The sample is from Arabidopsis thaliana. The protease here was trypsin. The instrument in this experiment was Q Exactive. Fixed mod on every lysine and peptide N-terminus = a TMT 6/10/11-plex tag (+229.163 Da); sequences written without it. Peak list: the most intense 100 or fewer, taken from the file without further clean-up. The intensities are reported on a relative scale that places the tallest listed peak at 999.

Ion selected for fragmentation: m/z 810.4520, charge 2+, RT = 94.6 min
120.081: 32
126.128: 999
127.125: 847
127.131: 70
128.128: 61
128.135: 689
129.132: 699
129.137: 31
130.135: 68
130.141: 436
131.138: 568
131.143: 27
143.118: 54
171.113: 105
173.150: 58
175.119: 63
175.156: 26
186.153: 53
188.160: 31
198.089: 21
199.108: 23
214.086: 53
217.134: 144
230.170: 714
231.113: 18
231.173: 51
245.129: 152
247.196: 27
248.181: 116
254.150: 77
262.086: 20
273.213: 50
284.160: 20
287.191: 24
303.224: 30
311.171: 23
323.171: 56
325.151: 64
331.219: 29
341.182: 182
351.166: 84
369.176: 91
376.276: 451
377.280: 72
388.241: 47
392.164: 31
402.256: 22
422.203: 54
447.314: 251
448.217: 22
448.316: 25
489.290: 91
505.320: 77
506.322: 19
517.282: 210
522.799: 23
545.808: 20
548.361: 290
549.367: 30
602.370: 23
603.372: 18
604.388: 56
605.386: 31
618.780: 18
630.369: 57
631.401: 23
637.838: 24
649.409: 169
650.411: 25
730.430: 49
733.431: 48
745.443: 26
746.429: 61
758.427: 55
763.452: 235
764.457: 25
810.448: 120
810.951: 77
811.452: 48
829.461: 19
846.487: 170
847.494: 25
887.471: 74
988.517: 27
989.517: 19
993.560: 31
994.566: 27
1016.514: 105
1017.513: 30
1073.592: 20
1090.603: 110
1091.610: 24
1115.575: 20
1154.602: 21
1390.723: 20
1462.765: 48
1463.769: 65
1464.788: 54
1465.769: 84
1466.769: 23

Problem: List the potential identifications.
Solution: TGELQEEVEK
Estimated confidence: 0.99
Also possible: n/a

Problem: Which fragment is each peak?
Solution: 126.128 (reporter ion), 127.125 (reporter ion), 127.131 (reporter ion), 128.128 (reporter ion), 128.135 (reporter ion), 129.132 (reporter ion), 129.137 (reporter ion), 130.135 (reporter ion), 130.141 (reporter ion), 131.138 (reporter ion), 131.143 (reporter ion), 230.170 (whole tag), 231.173 (whole tag 13C), 303.224 (a1), 331.219 (b1), 376.276 (y1), 377.280 (y1 13C), 388.241 (b2), 489.290 (a3), 505.320 (y2), 506.322 (y2 13C), 517.282 (b3), 602.370 (a4), 603.372 (a4 13C), 604.388 (y3), 605.386 (y3 13C), 630.369 (b4), 730.430 (a5), 733.431 (y4), 758.427 (b5), 810.448 (p 2+), 810.951 (p 2+ 13C), 811.452 (p 2+ 13C2), 887.471 (b6), 988.517 (a7), 989.517 (a7 13C), 1016.514 (b7), 1017.513 (b7 13C), 1115.575 (b8)

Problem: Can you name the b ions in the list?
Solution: b1, b2, b3, b4, b5, b6, b7 and b8.